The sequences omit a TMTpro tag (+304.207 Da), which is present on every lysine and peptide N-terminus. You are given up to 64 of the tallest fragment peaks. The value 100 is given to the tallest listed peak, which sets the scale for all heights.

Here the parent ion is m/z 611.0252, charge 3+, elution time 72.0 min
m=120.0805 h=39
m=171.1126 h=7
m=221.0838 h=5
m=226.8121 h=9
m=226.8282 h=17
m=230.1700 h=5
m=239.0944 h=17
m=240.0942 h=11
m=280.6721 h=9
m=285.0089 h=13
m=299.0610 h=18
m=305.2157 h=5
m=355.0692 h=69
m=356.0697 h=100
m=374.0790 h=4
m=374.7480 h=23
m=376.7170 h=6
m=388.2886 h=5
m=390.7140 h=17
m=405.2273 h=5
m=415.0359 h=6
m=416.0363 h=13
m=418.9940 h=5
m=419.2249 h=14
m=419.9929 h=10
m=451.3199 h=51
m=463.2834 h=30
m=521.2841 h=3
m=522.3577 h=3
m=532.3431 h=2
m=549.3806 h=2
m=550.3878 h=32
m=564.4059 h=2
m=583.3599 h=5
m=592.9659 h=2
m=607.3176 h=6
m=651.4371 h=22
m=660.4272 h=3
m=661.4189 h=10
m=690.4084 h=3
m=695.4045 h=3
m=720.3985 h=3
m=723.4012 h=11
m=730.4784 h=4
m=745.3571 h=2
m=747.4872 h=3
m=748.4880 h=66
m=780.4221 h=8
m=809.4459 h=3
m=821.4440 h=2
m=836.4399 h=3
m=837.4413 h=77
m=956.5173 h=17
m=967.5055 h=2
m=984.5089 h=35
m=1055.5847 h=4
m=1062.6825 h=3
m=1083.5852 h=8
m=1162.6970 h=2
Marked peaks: b6 at 837.4413, y4 at 748.4880, y1 at 451.3199, immonium F at 120.0805, b7 at 984.5089, y2 at 550.3878, b2 at 463.2834, y4(2+) at 374.7480, y3 at 651.4371, a7 at 956.5173, b4 at 723.4012, b8 at 1083.5852, b5 at 780.4221, tag ion at 305.2157, y4-18 at 730.4784, a8 at 1055.5847, a4 at 695.4045, a6 at 809.4459, a3 at 532.3431
Proposed sequence: GTPYGGFVPTVK [0.99]
PTMs: only the fixed ones
Elemental formula: C74[13C]14H137N15[15N]4O22
Theoretical neutral mass: 1830.0537 Da
Intensity explained: 51%
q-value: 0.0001
Neutral mass: 1830.054 Da
Residues the ladder does not order: G1-T2, P3-Y4

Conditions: Cleavage enzyme: trypsin. Instrument = Orbitrap Fusion Lumos.